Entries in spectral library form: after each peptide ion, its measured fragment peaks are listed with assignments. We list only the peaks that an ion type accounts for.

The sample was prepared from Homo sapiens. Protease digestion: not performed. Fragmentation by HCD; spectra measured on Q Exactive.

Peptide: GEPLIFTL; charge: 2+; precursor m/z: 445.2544
70.0659|22 = Imm-P
74.0607|37 = Imm-T
84.0449|5 = Imm-E-H2O
86.0970|100 = Imm-L/I
102.0553|12 = Imm-E
120.0809|24 = Imm-F
132.1020|88 = y1
159.0765|68 = a2
183.1494|22 = int. PL-CO
187.0714|44 = b2
199.1803|3 = int. LI-CO
211.1441|61 = int. PL
215.1390|9 = y2-H2O
221.1285|14 = int. FT-CO
227.1755|4 = int. LI
233.1490|41 = y2
249.1235|23 = int. FT
261.1599|5 = int. IF
284.1244|12 = b3
324.2278|39 = int. PLI
362.2069|17 = y3-H2O
369.2120|6 = a4
380.2183|6 = y3
397.2079|12 = b4
471.2977|14 = int. PLIF
475.2897|6 = y4-H2O
482.2993|4 = a5
510.2928|14 = b5
572.3449|10 = int. PLIFT
629.3671|3 = a6
657.3582|6 = b6
685.4271|7 = y6-H2O
703.4437|7 = y6
Certainty: 99%

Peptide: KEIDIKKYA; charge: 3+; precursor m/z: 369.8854
84.0450|5 = Imm-E-H2O
84.0814|71 = Imm-K-NH3
86.0970|100 = Imm-L/I
88.0400|1 = Imm-D
90.0554|6 = y1
101.1078|3 = a1
102.0555|4 = Imm-E
136.0757|18 = Imm-Y
240.1337|7 = b2-H2O
241.1181|10 = b2-NH3
246.6446|2 = y4-NH3 2+
253.1179|3 = y2
255.1577|1 = y4 2+
258.1445|3 = b2
303.1870|3 = y5-NH3 2+
311.6997|60 = y5 2+
340.1488|1 = int. EID-H2O
354.2045|3 = b3-NH3
358.1608|2 = int. EID
364.2111|6 = p-NH3 3+
381.2133|10 = y3
419.7555|1 = b7-NH3 2+
420.2589|3 = int. KKY
425.7532|2 = y7 2+
469.2299|20 = b4-NH3
481.2733|6 = y8-H2O 2+
486.2549|15 = b4
490.2780|3 = y8 2+
491.2989|2 = y4-H2O
509.3089|25 = y4
737.4191|4 = y6
Certainty: 99%

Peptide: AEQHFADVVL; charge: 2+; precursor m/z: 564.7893
84.0450|10 = Imm-E-H2O
86.0970|100 = Imm-L/I
101.0714|5 = Imm-Q
102.0554|15 = Imm-E
110.0716|9 = Imm-H
120.0810|21 = Imm-F
132.1021|46 = y1
159.0767|5 = int. AD-CO
173.0921|5 = a2
187.0714|7 = int. AD
201.0872|6 = b2
231.1704|17 = y2
400.1726|4 = b7 2+
438.2081|2 = a4
449.7034|3 = b8 2+
466.2035|5 = b4
585.2769|2 = a5
613.2723|8 = b5
684.3065|4 = b6
799.3356|33 = b7
880.3917|3 = b8-H2O
898.4045|50 = b8
997.4684|8 = b9
Certainty: 99%

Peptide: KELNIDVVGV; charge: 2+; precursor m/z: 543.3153
84.0450|9 = Imm-E-H2O
84.0814|21 = Imm-K-NH3
86.0971|100 = Imm-L/I
87.0559|4 = Imm-N
88.0400|5 = Imm-D
102.0553|13 = Imm-E
118.0866|35 = y1
157.0972|19 = y2-H2O
175.1079|86 = y2
240.1345|5 = b2-H2O
258.1441|7 = b2
274.1762|14 = y3
371.2299|4 = b3
485.2754|5 = b4
598.3566|12 = b5
698.3710|9 = y7-NH3
713.3819|30 = b6
784.4537|4 = a7
795.4223|4 = b7-NH3
812.4514|54 = b7
911.5209|31 = b8
968.5387|10 = b9
Certainty: 99%

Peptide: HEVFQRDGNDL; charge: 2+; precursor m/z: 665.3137
101.0711|7 = Imm-Q
102.0550|7 = Imm-E
110.0716|100 = Imm-H
120.0805|11 = Imm-F
132.1019|14 = y1
229.1176|7 = y2-H2O
239.1138|29 = a2
249.0985|22 = b2-H2O
267.1089|76 = b2
348.1645|15 = b3-H2O
366.1758|16 = b3
513.2420|3 = b4
542.2498|4 = b9 2+
599.7666|31 = b10 2+
656.3152|18 = p-H2O 2+
656.7983|19 = p-NH3 2+
689.3137|7 = y6
817.3672|10 = y7
912.4419|3 = b7
964.4441|38 = y8
1046.5000|3 = y9-NH3
1063.5201|75 = y9
1192.5643|39 = y10
Certainty: 99%

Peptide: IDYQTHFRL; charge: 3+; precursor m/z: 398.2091
84.0449|6 = Imm-Q-NH3
86.0971|98 = Imm-L/I
101.0714|7 = Imm-Q
110.0719|5 = Imm-H
120.0811|100 = Imm-F
132.1021|14 = y1
136.0758|10 = Imm-Y
201.1238|5 = a2
229.1181|3 = b2
251.1027|16 = int. DY-CO
279.0980|3 = int. DY
288.2046|3 = y2
292.1292|3 = int. YQ
392.2155|4 = y6-H2O 2+
392.7107|5 = y6-NH3 2+
401.2240|2 = y6 2+
435.2736|7 = y3
482.7502|7 = y7 2+
514.2454|3 = int. QTHF
531.2631|3 = b8 2+
531.7582|3 = y8-NH3 2+
540.2682|17 = y8 2+
572.3314|9 = y4
673.3782|18 = y5
801.4366|8 = y6
Certainty: 99%